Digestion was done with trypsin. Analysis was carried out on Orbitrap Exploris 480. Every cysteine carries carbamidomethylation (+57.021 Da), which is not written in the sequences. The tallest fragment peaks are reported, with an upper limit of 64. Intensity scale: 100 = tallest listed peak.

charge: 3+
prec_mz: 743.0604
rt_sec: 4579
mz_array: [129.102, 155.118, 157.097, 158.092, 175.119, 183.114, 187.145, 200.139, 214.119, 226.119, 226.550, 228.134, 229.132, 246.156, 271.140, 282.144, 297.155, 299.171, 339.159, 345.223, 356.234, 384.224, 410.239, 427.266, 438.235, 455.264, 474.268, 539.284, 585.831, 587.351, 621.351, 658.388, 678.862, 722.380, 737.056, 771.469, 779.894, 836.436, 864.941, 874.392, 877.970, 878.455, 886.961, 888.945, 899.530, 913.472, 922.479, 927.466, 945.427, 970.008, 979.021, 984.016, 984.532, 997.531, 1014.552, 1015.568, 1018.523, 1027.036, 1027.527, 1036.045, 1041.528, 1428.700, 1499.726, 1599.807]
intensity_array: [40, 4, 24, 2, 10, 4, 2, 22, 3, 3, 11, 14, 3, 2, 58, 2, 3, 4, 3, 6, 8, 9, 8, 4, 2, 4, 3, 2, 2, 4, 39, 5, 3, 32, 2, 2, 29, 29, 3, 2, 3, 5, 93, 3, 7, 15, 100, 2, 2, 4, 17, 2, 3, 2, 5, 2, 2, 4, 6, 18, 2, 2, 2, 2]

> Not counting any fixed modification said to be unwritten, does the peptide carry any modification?
No, none to report.

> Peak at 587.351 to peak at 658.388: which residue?
The residue matching the gap of 71.037 is alanine (A), residue mass 71.037.

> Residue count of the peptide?
Number of residues: 21.

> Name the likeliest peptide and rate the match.
GVNLATLDSDARDQLALEVAR
Confidence in the match: confident

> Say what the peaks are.
a2: 129.102
b2: 157.097
y1-17: 158.092
y1: 175.119
internal NL-28: 200.139
internal VN: 214.119
internal NL: 228.134
y2-17: 229.132
y2: 246.156
b3: 271.140
internal NLA: 299.171
y3: 345.223
b4: 384.224
a5: 427.266
b5-17: 438.235
b5: 455.264
y4: 474.268
b6-17: 539.284
y10(2+): 585.831
y5: 587.351
y11(2+): 621.351
y6: 658.388
y12(2+): 678.862
y13(2+): 722.380
precursor-18(3+): 737.056
y7: 771.469
y14(2+): 779.894
y15(2+): 836.436
y16-17(2+): 878.455
y16(2+): 886.961
y8: 899.530
y17-18(2+): 913.472
y17(2+): 922.479
y18-18(2+): 970.008
y18(2+): 979.021
y9-17: 997.531
y9: 1014.552
b20-17(2+): 1018.523
b20(2+): 1027.036
y19-17(2+): 1027.527
y19(2+): 1036.045